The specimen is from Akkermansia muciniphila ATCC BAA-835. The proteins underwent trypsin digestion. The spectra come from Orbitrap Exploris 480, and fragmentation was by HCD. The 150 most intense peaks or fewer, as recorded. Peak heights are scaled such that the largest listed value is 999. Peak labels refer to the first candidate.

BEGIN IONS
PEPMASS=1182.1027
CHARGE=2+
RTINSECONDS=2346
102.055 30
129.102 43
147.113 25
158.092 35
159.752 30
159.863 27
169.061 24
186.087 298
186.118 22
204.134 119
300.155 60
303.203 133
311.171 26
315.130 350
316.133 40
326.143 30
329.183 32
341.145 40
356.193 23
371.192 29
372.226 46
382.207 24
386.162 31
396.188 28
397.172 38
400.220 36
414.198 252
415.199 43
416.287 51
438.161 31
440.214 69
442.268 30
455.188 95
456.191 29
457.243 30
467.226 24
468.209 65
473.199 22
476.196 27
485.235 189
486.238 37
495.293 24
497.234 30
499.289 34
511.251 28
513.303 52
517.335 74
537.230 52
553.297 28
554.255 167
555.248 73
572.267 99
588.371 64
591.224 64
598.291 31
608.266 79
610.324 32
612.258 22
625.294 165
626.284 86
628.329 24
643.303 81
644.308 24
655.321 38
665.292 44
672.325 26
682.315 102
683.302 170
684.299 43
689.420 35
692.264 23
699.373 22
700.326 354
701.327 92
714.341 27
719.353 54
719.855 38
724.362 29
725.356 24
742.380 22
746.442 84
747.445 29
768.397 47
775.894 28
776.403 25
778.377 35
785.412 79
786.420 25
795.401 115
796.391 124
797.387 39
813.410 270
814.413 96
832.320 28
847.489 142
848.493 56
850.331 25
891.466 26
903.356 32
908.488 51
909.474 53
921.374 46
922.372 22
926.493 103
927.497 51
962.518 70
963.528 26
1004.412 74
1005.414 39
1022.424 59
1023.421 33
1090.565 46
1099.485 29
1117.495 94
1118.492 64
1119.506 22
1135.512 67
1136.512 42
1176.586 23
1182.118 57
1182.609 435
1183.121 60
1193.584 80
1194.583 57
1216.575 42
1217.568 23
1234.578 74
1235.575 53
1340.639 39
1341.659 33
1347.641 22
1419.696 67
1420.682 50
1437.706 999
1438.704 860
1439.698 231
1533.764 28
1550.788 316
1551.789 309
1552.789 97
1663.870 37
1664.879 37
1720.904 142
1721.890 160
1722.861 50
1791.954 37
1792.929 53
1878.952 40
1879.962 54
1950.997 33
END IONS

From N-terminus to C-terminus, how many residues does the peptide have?
24 residues.

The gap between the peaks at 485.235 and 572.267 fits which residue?
For a gap of 87.032, the match is serine (S), with residue mass 87.032.

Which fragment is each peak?
102.055 imm E, 129.102 y1-H2O, 147.113 y1, 158.092 a2, 169.061 b2-NH3, 186.087 b2, 204.134 y2, 300.155 internal AEV, 303.203 y3, 315.130 b3, 316.133 b3 M+1, 329.183 internal VASA, 371.192 internal AEVA, 396.188 b4-H2O, 397.172 b4-NH3, 414.198 b4, 415.199 b4 M+1, 416.287 y4, 457.243 a5, 467.226 b5-H2O, 468.209 b5-NH3, 476.196 internal PFCQ, 485.235 b5, 486.238 b5 M+1, 517.335 y5, 554.255 b6-H2O, 572.267 b6, 588.371 y6, 591.224 internal PFCQD, 625.294 b7-H2O, 626.284 b7-NH3, 643.303 b7, 644.308 b7 M+1, 682.315 b8-H2O, 683.302 b8-NH3, 684.299 b8-NH3 M+1, 689.420 y7, 700.326 b8, 701.327 b8 M+1, 719.353 y14 2+, 719.855 y14 2+ M+1, 746.442 y8, 747.445 y8 M+1, 775.894 y15 2+, 776.403 y15 2+ M+1, 785.412 a9, 786.420 a9 M+1, 795.401 b9-H2O, 796.391 b9-NH3, 813.410 b9, 814.413 b9 M+1, 847.489 y9, 848.493 y9 M+1, 908.488 b10-H2O, 909.474 b10-NH3, 926.493 b10, 927.497 b10 M+1, 962.518 y10, 963.528 y10 M+1, 1090.565 y11, 1193.584 y12, 1194.583 y12 M+1, 1340.639 y13, 1419.696 y14-H2O, 1420.682 y14-NH3, 1437.706 y14, 1438.704 y14 M+1, 1439.698 y14 M+2, 1533.764 y15-NH3, 1550.788 y15, 1551.789 y15 M+1, 1552.789 y15 M+2, 1663.870 y16, 1664.879 y16 M+1, 1720.904 y17, 1878.952 y19, 1879.962 y19 M+1

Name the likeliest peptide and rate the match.
NAEVASAGILPFCQDTGTATIVGK [confident]

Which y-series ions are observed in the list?
y1, y2, y3, y4, y5, y6, y7, y8, y9, y10, y11, y12, y13, y14, y15, y16, y17 and y19.

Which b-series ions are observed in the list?
b2, b3, b4, b5, b6, b7, b8, b9 and b10.